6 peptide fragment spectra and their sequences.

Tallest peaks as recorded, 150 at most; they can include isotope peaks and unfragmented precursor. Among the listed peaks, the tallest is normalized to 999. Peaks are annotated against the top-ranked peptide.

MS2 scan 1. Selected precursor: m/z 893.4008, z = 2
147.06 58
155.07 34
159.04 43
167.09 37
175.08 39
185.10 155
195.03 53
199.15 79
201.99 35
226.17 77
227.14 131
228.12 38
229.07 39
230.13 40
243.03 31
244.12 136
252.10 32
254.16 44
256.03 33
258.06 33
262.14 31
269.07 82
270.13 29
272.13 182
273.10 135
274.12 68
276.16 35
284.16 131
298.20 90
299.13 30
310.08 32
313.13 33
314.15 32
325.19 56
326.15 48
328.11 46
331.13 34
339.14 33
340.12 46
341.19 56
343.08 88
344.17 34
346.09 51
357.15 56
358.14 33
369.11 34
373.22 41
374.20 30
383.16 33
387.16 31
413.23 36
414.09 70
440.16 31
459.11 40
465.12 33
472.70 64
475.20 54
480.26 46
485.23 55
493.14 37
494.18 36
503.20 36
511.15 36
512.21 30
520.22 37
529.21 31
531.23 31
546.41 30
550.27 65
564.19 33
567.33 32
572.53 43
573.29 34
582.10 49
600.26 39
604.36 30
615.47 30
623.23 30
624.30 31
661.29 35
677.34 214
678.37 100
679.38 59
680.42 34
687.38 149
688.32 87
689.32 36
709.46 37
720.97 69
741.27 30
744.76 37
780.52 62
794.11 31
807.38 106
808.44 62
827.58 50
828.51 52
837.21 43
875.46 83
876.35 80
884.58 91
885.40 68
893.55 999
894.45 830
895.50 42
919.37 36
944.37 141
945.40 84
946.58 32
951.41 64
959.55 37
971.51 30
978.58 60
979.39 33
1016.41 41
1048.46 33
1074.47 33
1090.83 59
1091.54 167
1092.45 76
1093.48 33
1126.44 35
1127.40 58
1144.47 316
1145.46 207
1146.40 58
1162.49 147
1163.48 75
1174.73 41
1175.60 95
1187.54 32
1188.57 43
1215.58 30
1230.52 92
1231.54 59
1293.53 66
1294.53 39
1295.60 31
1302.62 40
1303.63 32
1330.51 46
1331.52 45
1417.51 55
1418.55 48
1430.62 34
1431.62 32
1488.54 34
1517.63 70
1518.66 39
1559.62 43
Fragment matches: 185.10 (y1 +R(+10)), 284.16 (y2 +V), 413.23 (y3 +E), 550.27 (y4 +H), 807.38 (y6 +QE), 944.37 (y7 +H), 1091.54 (y8 +F), 546.41 (y8++), 1162.49 (y9 +A), 1293.53 (y10 +M), 720.97 (y11++ +F), 346.09 (b3 +ETD), 493.14 (b4 +F), 624.30 (b5 +M), 687.38 (b11++), 167.09 (y1-H2O), 661.29 (y5-H2O), 1074.47 (y8-NH3), 328.11 (b3-H2O), 475.20 (b4-H2O), 884.58 (prec-H2O++), 808.44 (y6 13C), 945.40 (y7 13C), 1092.45 (y8 13C), 1163.48 (y9 13C), 1294.53 (y10 13C)
Leading candidate: ETDFMAFHQEHEVR(+10)
How sure: 0.99
PTMs: a heavy SILAC label on R14 | Protein: SUN domain-containing protein 1 (SUN1, O94901) | Protein positions: 421-434 | Species: Homo sapiens | Precursor neutral mass: 1784.787 Da

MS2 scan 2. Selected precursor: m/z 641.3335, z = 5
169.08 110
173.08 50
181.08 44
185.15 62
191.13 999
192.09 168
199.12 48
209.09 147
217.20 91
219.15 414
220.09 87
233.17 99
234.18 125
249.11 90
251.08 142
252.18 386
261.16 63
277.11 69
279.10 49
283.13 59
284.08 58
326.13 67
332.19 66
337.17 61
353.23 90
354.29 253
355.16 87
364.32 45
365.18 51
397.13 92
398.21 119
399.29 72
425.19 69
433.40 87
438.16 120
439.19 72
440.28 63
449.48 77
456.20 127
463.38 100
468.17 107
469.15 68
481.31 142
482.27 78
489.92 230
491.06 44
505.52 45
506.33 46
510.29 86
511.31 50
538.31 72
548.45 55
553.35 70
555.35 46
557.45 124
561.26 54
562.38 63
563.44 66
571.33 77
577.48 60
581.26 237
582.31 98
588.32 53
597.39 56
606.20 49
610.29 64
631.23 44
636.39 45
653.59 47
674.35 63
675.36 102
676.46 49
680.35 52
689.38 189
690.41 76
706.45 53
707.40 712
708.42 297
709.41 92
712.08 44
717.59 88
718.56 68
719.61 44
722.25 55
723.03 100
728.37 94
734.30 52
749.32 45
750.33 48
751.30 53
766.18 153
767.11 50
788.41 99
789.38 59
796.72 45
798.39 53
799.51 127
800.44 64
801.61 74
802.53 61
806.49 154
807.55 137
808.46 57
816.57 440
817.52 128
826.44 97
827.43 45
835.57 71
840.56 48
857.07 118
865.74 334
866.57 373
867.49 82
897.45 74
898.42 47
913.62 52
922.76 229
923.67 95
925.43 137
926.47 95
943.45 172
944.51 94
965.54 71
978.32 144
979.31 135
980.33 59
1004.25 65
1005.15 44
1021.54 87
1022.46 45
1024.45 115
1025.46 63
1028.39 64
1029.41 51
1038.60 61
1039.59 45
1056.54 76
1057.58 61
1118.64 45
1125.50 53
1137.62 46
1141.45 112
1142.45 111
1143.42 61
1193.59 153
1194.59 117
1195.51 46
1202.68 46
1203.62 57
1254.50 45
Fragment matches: 252.18 (y2 +PK(+8)), 353.23 (y3 +T), 481.31 (y5 +GA), 610.29 (y6 +E), 707.40 (y7 +P), 354.29 (y7++), 806.49 (y8 +V), 943.45 (y9 +H), 1056.54 (y10 +L), 1193.59 (y11 +H), 766.18 (y14++ +SHI), 816.57 (y15++ +T), 922.76 (y17++ +LV), 1118.64 (y20++ +NDY), 1202.68 (y22++ +PA), 219.15 (b2 +AF), 332.19 (b3 +L), 728.37 (b6 +MQH), 799.51 (b7 +A), 234.18 (y2-H2O), 689.38 (y7-H2O), 788.41 (y8-H2O), 191.13 (a2), 708.42 (y7 13C), 789.38 (y8-H2O 13C), 800.44 (b7 13C), 944.51 (y9 13C), 1057.58 (y10 13C), 1194.59 (y11 13C)
Leading candidate: AFLMQHAPANDYLVTSHIHLHVPEGATPK(+8)
How sure: 0.99
PTMs: a heavy SILAC label on K29 | Protein: Lon protease homolog, mitochondrial (LONP1, P36776) | Protein positions: 823-851 | Species: Homo sapiens | Precursor neutral mass: 3201.631 Da

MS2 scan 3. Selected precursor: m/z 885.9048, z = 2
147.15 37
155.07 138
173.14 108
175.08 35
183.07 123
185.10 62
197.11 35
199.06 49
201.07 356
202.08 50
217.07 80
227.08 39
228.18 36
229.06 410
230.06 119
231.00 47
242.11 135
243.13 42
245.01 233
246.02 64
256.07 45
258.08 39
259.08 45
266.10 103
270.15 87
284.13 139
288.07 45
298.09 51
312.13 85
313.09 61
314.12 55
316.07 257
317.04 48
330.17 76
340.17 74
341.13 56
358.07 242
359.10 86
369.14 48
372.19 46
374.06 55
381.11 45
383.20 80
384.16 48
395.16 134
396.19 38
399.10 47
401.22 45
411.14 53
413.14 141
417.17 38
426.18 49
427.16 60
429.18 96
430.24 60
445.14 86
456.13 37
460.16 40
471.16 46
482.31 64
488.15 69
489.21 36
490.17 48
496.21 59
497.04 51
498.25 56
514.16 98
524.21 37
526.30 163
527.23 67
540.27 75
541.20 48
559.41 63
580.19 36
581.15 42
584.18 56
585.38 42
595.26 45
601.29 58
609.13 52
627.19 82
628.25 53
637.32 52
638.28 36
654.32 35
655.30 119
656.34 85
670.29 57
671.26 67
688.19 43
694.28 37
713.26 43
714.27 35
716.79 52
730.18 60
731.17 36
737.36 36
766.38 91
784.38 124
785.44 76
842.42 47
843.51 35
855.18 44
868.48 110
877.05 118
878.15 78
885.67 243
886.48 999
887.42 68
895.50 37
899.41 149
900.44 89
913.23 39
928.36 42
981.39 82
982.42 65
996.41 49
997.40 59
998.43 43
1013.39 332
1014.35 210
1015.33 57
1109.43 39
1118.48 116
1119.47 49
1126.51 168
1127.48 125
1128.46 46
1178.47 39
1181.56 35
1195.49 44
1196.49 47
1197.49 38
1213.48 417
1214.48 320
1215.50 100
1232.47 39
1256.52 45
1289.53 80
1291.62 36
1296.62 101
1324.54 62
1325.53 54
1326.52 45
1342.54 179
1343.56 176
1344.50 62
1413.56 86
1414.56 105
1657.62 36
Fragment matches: 155.07 (y1 +K(+8)), 284.13 (y2 +E), 413.14 (y3 +E), 526.30 (y4 +L), 655.30 (y5 +E), 784.38 (y6 +E), 899.41 (y7 +D), 1013.39 (y8 +N), 1126.51 (y9 +L), 1213.48 (y10 +S), 1342.54 (y11 +E), 1413.56 (y12 +A), 1657.62 (y14 +DE), 229.06 (b2 +ID), 358.07 (b3 +E), 429.18 (b4 +A), 266.10 (y2-H2O), 395.16 (y3-H2O), 637.32 (y5-H2O), 996.41 (y8-NH3), 1109.43 (y9-NH3), 1195.49 (y10-H2O), 1196.49 (y10-NH3), 1324.54 (y11-H2O), 340.17 (b3-H2O), 411.14 (b4-H2O), 540.27 (b5-H2O), 627.19 (b6-H2O), 201.07 (a2), 330.17 (a3), 877.05 (prec-H2O++), 359.10 (b3 13C), 527.23 (y4 13C), 785.44 (y6 13C), 900.44 (y7 13C), 1014.35 (y8 13C), 1127.48 (y9 13C), 1197.49 (y10-NH3 13C), 1214.48 (y10 13C), 1343.56 (y11 13C)
Leading candidate: IDEAESLNDEELEEK(+8)
How sure: 0.99
PTMs: a heavy SILAC label on K15 | Protein: SWI/SNF-related matrix-associated actin-dependent regulator of chromatin subfamily A member 5 (SMARCA5, O60264) | Protein positions: 820-834 | Species: Homo sapiens | Precursor neutral mass: 1769.795 Da

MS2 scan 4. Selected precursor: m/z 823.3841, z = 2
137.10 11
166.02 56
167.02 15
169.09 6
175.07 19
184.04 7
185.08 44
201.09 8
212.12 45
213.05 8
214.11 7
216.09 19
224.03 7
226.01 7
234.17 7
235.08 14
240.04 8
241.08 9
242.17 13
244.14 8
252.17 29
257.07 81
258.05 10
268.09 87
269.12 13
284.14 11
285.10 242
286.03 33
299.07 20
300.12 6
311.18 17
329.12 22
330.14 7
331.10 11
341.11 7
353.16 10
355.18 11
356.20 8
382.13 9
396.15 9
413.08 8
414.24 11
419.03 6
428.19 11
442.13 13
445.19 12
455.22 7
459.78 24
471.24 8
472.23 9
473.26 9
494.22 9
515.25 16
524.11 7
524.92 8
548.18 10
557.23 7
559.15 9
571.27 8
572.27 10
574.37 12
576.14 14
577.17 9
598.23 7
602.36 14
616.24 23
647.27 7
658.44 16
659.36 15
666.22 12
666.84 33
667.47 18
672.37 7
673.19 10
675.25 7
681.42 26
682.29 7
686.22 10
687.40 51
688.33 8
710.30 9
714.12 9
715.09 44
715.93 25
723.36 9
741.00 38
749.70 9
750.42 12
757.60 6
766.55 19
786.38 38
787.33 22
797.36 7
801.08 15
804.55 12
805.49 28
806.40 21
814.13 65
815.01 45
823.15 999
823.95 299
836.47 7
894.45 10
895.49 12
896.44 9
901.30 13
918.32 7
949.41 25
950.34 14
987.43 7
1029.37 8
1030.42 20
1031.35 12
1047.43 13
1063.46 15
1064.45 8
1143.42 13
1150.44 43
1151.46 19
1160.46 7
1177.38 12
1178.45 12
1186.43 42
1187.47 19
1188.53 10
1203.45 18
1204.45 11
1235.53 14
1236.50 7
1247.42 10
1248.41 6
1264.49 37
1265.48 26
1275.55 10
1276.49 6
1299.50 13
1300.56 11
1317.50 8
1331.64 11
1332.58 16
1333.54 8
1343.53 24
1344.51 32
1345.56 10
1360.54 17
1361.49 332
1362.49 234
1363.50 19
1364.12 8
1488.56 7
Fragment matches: 185.08 (y1 +R(+10)), 515.25 (y5), 616.24 (y6 +T), 687.40 (y7 +A), 786.38 (y8 +V), 949.41 (y9 +Y), 1063.46 (y10 +N), 1150.44 (y11 +S), 1264.49 (y12 +N), 1361.49 (y13 +P), 285.10 (b2 +FH), 382.13 (b3 +P), 1030.42 (b9), 1275.55 (b12 +TGS), 353.16 (y3-H2O), 598.23 (y6-H2O), 1344.51 (y13-NH3), 741.00 (y14-H2O++), 268.09 (b2-NH3), 257.07 (a2), 814.13 (prec-H2O++), 688.33 (y7 13C), 787.33 (y8 13C), 950.34 (y9 13C), 1031.35 (b9 13C), 1064.45 (y10 13C), 1151.46 (y11 13C), 1265.48 (y12 13C), 1276.49 (b12 13C), 1345.56 (y13-NH3 13C), 1362.49 (y13 13C)
Leading candidate: FHPNSNYVATGSADR(+10)
How sure: 0.99
PTMs: a heavy SILAC label on R15 | Protein: Transcription initiation factor TFIID subunit 5 (TAF5, Q15542) | Protein positions: 635-649 | Species: Homo sapiens | Precursor neutral mass: 1644.754 Da

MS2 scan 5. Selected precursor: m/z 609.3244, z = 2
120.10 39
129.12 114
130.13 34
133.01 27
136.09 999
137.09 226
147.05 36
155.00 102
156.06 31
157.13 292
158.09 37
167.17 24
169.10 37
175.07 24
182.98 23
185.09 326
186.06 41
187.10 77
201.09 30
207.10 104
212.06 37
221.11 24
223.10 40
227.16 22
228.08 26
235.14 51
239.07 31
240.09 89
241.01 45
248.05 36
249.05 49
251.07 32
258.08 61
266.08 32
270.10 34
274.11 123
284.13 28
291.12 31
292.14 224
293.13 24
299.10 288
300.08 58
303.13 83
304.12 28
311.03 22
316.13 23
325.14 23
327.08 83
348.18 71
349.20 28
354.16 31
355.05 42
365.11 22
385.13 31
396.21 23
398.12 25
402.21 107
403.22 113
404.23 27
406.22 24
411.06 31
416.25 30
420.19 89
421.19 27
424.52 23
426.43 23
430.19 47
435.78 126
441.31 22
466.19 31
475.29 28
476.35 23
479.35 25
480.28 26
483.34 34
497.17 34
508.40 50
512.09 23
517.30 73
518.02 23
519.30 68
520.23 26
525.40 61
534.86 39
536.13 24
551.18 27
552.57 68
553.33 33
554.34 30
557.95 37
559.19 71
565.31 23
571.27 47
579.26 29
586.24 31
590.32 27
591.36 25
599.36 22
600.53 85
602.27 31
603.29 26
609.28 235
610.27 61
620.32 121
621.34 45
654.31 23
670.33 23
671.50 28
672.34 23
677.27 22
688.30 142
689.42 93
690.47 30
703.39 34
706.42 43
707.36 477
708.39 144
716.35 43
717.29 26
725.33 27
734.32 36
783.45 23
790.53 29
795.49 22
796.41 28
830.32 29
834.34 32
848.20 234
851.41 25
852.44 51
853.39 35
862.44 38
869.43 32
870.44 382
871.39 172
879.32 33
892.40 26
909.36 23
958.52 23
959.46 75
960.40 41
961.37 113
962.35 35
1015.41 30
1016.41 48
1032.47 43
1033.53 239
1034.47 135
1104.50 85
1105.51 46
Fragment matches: 155.00 (y1 +K(+8)), 292.14 (y2 +H), 420.19 (y3 +Q), 519.30 (y4 +V), 620.32 (y5 +T), 707.36 (y6 +S), 870.44 (y7 +Y), 435.78 (y7++), 1033.53 (y8 +Y), 1104.50 (y9 +A), 185.09 (b2 +LA), 348.18 (b3 +Y), 274.11 (y2-H2O), 402.21 (y3-H2O), 403.22 (y3-NH3), 602.27 (y5-H2O), 852.44 (y7-H2O), 1016.41 (y8-NH3), 167.17 (b2-H2O), 909.36 (b8-NH3), 157.13 (a2), 600.53 (prec-H2O++), 136.09 (imm Y), 404.23 (y3-NH3 13C), 421.19 (y3 13C), 520.23 (y4 13C), 621.34 (y5 13C), 708.39 (y6 13C), 871.39 (y7 13C), 1034.47 (y8 13C), 1105.51 (y9 13C)
Leading candidate: LAYYSTVQHK(+8)
How sure: 0.99
PTMs: a heavy SILAC label on K10 | Protein: 4'-phosphopantetheine phosphatase (PANK4, Q9NVE7) | Protein positions: 48-57 | Species: Homo sapiens | Precursor neutral mass: 1216.634 Da

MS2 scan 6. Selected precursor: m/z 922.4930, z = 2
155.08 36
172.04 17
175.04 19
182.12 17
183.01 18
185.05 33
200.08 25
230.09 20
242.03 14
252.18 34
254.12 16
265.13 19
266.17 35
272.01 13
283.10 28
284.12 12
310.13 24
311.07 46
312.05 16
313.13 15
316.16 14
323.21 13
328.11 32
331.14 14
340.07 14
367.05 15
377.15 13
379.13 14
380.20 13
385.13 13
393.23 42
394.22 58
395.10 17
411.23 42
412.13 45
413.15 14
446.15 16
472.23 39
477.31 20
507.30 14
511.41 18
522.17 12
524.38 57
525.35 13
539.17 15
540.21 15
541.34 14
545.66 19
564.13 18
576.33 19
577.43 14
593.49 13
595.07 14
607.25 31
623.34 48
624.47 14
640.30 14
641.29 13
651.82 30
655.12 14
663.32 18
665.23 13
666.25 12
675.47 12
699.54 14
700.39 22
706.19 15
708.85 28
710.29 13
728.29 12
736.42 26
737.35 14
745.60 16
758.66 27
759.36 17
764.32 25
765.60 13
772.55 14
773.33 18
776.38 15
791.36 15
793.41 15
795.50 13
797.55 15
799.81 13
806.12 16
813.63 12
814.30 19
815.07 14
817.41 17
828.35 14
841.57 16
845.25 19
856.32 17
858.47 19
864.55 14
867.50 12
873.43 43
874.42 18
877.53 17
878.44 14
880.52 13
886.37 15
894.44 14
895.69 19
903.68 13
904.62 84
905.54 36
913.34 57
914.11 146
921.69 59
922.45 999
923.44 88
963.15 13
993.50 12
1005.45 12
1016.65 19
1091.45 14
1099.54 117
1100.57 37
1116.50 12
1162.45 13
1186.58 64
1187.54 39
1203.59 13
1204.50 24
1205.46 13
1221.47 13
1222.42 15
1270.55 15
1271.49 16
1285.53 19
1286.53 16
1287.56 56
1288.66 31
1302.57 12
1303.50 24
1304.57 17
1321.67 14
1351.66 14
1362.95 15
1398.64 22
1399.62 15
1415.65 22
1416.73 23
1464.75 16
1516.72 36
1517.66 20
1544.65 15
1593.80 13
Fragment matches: 155.08 (y1 +K(+8)), 283.10 (y2 +Q), 411.23 (y3 +Q), 524.38 (y4 +L), 623.34 (y5 +V), 736.42 (y6 +L), 873.43 (y7 +H), 1099.54 (y9 +PE), 1186.58 (y10 +S), 1287.56 (y11 +T), 1516.72 (y13 +TQ), 200.08 (b2 +QA), 328.11 (b3 +Q), 1221.47 (b11), 265.13 (y2-H2O), 1398.64 (y12-NH3), 183.01 (b2-NH3), 310.13 (b3-H2O), 311.07 (b3-NH3), 412.13 (b4-NH3), 539.17 (b5-H2O), 640.30 (b6-H2O), 728.29 (b7-NH3), 1204.50 (b11-NH3), 1302.57 (b12-H2O), 1303.50 (b12-NH3), 1544.65 (b14-NH3), 172.04 (a2), 913.34 (prec-H2O++), 413.15 (b4-NH3 13C), 525.35 (y4 13C), 624.47 (y5 13C), 737.35 (y6 13C), 874.42 (y7 13C), 1100.57 (y9 13C), 1187.54 (y10 13C), 1205.46 (b11-NH3 13C), 1288.66 (y11 13C), 1304.57 (b12-NH3 13C), 1399.62 (y12-NH3 13C), 1517.66 (y13 13C)
Leading candidate: QAQTQTSPEHLVLQQK(+8)
How sure: 0.99
PTMs: a heavy SILAC label on K16 | Protein: Cip1-interacting zinc finger protein (CIZ1, Q9ULV3) | Protein positions: 344-359 | Species: Homo sapiens | Precursor neutral mass: 1842.971 Da

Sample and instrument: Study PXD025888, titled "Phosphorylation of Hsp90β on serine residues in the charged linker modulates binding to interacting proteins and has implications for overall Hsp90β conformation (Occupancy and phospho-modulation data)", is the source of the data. The biological source of the sample is Homo sapiens. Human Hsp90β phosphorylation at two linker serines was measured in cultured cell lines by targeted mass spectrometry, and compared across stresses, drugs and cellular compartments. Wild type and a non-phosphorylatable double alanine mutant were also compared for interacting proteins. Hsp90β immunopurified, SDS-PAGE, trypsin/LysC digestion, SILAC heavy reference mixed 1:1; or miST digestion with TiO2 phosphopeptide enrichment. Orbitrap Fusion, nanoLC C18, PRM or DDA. The experiment used Orbitrap Fusion as its mass spectrometer. Fragments were measured at unit resolution, so match them within 0.5 m/z.